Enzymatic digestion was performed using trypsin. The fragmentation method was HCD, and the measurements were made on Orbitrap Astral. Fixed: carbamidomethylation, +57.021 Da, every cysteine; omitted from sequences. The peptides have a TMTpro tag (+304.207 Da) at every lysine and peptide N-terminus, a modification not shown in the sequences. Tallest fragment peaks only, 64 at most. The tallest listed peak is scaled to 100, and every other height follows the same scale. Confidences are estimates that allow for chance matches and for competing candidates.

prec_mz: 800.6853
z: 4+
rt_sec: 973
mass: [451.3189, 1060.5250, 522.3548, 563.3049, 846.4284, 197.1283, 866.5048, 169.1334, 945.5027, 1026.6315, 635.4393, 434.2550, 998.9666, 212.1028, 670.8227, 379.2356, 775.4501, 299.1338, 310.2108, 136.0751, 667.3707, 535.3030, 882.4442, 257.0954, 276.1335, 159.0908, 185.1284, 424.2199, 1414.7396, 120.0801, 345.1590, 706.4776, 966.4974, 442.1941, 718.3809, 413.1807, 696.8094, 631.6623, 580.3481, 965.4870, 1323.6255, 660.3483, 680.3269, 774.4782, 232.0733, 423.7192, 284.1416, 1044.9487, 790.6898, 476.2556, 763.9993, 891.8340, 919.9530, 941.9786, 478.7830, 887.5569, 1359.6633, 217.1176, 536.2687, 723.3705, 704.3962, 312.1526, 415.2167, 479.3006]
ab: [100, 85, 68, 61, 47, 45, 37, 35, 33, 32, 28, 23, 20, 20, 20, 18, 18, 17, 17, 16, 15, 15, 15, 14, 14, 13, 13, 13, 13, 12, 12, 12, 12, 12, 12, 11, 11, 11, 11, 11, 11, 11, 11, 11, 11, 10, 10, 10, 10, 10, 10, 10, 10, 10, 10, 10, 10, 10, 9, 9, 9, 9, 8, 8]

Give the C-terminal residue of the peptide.
K, that is, lysine.

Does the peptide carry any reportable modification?
No modifications to list.

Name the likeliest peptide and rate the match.
EEPWVDPNSPVLLEDPVLCALAK (99%)

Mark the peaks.
m/z 159.09: W immonium
m/z 169.13: int PV-CO
m/z 185.13: int AL
m/z 197.13: int PV
m/z 212.10: int PN
m/z 232.07: int CA
m/z 299.13: int PNS
m/z 310.21: int PVL
m/z 312.15: int VDP
m/z 345.16: int LCA
m/z 413.18: int EPW
m/z 434.26: b1+
m/z 451.32: y1+
m/z 522.35: y2+
m/z 535.30: a2+
m/z 563.30: b2+
m/z 635.44: y3+
m/z 660.35: b3+
m/z 706.48: y4+
m/z 846.43: b4+
m/z 866.50: y5+
m/z 945.50: b5+
m/z 1060.53: b6+

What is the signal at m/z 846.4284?
The ion b4+ accounts for m/z 846.4284: the first 4 residues (EEPW), charge 1+.

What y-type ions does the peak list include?
y1, y2, y3, y4 and y5.

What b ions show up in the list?
b1, b2, b3, b4, b5 and b6.